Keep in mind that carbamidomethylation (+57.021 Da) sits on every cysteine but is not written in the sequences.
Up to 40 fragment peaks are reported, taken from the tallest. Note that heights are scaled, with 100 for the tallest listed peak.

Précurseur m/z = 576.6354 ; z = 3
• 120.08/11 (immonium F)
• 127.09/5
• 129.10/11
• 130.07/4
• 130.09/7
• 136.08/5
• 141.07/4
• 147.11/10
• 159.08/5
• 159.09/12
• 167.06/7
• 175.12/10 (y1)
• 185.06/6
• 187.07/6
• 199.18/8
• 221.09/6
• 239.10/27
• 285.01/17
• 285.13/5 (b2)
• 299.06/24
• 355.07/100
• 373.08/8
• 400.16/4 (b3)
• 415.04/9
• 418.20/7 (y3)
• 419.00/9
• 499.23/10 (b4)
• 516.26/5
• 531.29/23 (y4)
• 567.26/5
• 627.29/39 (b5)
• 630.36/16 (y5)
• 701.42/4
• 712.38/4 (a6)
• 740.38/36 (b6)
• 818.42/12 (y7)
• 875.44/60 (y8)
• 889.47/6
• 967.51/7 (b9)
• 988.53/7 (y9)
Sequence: HFDVQLLGGMVLNER, probability 99%
Modifications: none | Matched intensity: 45% | Cleavages seen: 12 of 14 | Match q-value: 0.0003 | Precursor neutral mass: 1726.884 Da | Order not fixed by the main ion series: H1-F2, N13-E14

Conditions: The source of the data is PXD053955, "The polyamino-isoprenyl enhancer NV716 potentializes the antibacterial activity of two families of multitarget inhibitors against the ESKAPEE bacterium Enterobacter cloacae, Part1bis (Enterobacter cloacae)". Source organism: Enterobacter cloacae. Recorded for this sample: strain: ATCC 23355; material: cell lysate; extract: streptavidin enrichment of click-labelled proteins. The sample was digested using trypsin. Instrument: Q Exactive Plus. Fragment m/z values are singly charged equivalents where a charge could be assigned, and as recorded otherwise.